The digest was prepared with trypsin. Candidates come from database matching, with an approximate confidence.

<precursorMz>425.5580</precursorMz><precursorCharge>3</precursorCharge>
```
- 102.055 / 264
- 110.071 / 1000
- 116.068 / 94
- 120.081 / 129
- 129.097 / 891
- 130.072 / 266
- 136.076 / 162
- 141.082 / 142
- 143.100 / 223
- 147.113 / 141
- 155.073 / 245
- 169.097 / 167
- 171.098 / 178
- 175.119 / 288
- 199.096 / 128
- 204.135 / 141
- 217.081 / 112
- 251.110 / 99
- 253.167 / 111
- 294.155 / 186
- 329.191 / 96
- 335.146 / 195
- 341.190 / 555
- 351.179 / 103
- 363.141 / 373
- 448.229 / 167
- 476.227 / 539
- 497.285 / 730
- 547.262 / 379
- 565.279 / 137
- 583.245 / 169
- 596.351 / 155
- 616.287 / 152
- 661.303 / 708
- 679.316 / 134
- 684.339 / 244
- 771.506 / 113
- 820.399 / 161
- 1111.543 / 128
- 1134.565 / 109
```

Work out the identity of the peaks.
{"110.071": "imm(H)", "497.285": "y5", "661.303": "b7-18", "341.190": "y3", "476.227": "b5-18", "547.262": "b6-18", "363.141": "b4-18", "102.055": "a1", "294.155": "GVH internal", "171.098": "y3^2+", "596.351": "y6", "147.113": "y1", "204.135": "y2", "565.279": "b6", "679.316": "b7", "351.179": "GVHG internal"}

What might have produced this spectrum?
EGGHLANVGVHGK [very high]

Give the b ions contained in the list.
b6 and b7.

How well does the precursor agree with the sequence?
By calculation the m/z is 425.5582, which means an error of -0.4 ppm.

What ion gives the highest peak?
The ion observed at m/z 110.071 is imm(H). It represents the immonium ion of histidine.